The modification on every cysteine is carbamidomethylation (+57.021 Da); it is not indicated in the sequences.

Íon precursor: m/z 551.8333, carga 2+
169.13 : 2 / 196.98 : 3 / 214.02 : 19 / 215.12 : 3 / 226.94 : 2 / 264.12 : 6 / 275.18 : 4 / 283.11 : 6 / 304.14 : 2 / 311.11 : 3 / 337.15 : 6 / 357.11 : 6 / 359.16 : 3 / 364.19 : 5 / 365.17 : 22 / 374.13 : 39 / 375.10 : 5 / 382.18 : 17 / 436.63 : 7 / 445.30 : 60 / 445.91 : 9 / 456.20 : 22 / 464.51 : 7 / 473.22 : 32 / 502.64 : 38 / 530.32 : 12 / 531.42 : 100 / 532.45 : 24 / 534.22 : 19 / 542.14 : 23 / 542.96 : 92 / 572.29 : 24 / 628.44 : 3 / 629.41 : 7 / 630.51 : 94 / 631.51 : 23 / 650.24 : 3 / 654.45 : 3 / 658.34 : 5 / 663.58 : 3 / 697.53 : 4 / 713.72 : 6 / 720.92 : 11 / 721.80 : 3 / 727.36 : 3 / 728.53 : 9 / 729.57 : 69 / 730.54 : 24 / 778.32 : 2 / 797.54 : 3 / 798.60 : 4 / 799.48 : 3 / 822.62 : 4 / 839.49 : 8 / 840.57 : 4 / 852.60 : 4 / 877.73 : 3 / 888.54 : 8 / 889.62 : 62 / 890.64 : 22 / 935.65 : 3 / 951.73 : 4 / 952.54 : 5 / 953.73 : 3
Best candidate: VNCVVPGIIK[Label:2H(4)]
Conf.: 99%
Modified residues: a SILAC label on K10
Formula: C49H83[2H]4N13O13S
Theoretical neutral mass: 1101.6518 Da
Precursor error: +0.2 ppm
Explained intensity: 78%
Protein's organism: Homo sapiens
Order not shown by the fragments: P6-I8
Assigned peaks:
| m/z | ion |
|---|---|
| 264.12 | y(2) |
| 531.42 | y(5) |
| 630.51 | y(6) |
| 729.57 | y(7) |
| 365.17 | y(7)++ |
| 889.62 | y(8) |
| 502.64 | y(9)++ |
| 214.02 | b(2) |
| 374.13 | b(3) |
| 473.22 | b(4) |
| 572.29 | b(5) |
| 839.49 | b(8) |
| 952.54 | b(9) |
| 357.11 | b(3)-NH3 |
| 456.20 | b(4)-NH3 |
| 445.30 | y(8)++ or a(4) |
| 542.96 | precursor-H2O++ |
| 375.10 | b(3) isotope |
| 532.45 | y(5) isotope |
| 631.51 | y(6) isotope |
| 730.54 | y(7) isotope |
| 840.57 | b(8) isotope |
| 890.64 | y(8) isotope |
| 953.73 | b(9) isotope |

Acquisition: Sampled organism(s): Homo sapiens. Proteins were proteolysed with trypsin. The instrument in this experiment was LTQ Orbitrap Elite. Fragment masses are of low resolution, good to about 0.5 m/z.